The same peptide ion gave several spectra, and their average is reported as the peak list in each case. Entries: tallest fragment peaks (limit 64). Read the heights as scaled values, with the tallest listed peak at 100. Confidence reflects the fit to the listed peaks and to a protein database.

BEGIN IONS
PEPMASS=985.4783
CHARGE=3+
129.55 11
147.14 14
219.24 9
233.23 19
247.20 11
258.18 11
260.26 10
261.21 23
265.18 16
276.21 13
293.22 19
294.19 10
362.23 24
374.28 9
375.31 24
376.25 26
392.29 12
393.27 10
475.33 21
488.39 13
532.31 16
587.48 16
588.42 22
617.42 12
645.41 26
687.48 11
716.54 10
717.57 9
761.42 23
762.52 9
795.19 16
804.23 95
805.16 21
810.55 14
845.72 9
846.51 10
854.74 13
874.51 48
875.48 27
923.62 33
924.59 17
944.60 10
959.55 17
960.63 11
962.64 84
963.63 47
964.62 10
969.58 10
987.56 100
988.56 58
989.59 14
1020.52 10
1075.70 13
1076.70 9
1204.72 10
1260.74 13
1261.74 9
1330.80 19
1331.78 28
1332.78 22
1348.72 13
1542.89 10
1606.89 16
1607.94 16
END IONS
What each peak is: y1 = 147.14, y2 = 276.21, y3 = 375.31, y4 = 488.39, y5 = 587.48, y8 = 962.64, y9 = 1075.70, y10 = 1204.72, y14 = 1606.89, y14^2+ = 804.23, y15^2+ = 854.74, b6 = 761.42, b7 = 874.51, b8 = 987.56, b11 = 1348.72, y2-H2O = 258.18, y8-H2O = 944.60, y14-H2O^2+ = 795.19, b8-H2O = 969.58, b11-H2O = 1330.80, a4 = 475.33, a7 = 846.51, a8 = 959.55, b6 iso1 = 762.52, b7 iso1 = 875.48, y8 iso1 = 963.63, b8 iso1 = 988.56, y9 iso1 = 1076.70, y14 iso1 = 1607.94
ID: HAM(ox)FEELLPYTPGTM(ox)EIPYDVLVEK (confidence 0.99)
Modified residues: oxidation on M3 and oxidation on M15
Calculated mass: 2953.4129 Da
Bonds covered: 13 of 24
Order taken from the database: H1-E6, P9-Y10, P12-M15, P18-D20

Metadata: Organism: Zea mays. The peptide ions were fragmented by HCD. Expect fragment mass errors of up to 0.5 m/z.